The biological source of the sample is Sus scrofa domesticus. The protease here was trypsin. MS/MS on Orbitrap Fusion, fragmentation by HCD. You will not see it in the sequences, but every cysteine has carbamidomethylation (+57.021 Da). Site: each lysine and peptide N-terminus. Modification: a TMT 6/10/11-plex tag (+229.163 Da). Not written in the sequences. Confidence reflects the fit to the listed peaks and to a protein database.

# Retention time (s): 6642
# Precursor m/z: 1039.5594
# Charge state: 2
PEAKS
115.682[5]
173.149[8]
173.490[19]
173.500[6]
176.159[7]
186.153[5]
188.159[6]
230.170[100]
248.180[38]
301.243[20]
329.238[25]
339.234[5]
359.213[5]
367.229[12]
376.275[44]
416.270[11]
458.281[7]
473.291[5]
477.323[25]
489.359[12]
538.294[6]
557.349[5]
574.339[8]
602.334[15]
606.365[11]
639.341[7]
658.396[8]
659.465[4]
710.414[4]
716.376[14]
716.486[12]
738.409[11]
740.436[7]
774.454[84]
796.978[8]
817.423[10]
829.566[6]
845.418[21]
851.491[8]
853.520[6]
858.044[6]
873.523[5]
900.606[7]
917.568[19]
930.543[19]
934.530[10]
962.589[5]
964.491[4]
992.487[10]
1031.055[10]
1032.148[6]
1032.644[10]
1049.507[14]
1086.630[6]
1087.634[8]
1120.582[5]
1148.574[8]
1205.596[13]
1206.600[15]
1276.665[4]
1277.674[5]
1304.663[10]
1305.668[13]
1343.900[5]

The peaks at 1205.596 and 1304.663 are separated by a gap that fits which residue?
The residue matching the gap of 99.067 is valine (V), residue mass 99.068.

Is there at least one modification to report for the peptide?
No, none.

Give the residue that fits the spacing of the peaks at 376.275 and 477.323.
Gap of 101.048 observed, consistent with residue mass 101.048 for threonine (T).

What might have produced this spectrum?
- VSGENEFGVGVPAETK: confident

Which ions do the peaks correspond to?
whole tag = 230.170; a1 = 301.243; b1 = 329.238; y1 = 376.275; b2 = 416.270; b3 = 473.291; y2 = 477.323; a4 = 574.339; b4 = 602.334; y3 = 606.365; b5 = 716.376; y5 = 774.454; a6 = 817.423; b6 = 845.418; y6 = 873.523; y7 = 930.543; a7 = 964.491; b7 = 992.487; prec-NH3^2 = 1031.055; b8 = 1049.507; y9 = 1086.630; y9+i = 1087.634; a9 = 1120.582; b9 = 1148.574; b10 = 1205.596; b10+i = 1206.600; a11 = 1276.665; a11+i = 1277.674; b11 = 1304.663; b11+i = 1305.668

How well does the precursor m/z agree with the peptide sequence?
By calculation the m/z is 1039.5621, which means an error of -2.6 ppm.